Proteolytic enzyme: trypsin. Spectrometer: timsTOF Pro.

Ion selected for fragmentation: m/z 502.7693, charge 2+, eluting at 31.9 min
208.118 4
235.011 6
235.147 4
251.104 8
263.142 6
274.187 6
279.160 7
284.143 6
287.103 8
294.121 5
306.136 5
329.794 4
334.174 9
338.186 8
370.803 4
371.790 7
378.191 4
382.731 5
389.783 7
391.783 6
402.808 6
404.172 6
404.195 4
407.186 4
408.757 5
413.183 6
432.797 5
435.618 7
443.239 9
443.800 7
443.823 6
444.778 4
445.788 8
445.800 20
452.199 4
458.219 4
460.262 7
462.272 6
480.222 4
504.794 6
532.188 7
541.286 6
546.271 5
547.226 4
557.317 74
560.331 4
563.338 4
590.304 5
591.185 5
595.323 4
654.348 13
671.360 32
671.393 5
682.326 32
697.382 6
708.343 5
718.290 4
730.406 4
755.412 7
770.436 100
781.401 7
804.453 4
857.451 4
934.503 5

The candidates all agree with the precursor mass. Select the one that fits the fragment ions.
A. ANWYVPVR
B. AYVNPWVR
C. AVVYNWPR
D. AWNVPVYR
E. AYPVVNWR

The answer is B.

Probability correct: 99%
Ions assigned: {"274.187": "y(2)", "460.262": "y(3)", "557.317": "y(4)", "279.160": "y(4)(2+)", "671.360": "y(5)", "770.436": "y(6)", "334.174": "b(3)", "443.239": "y(3)-17", "654.348": "y(5)-17"}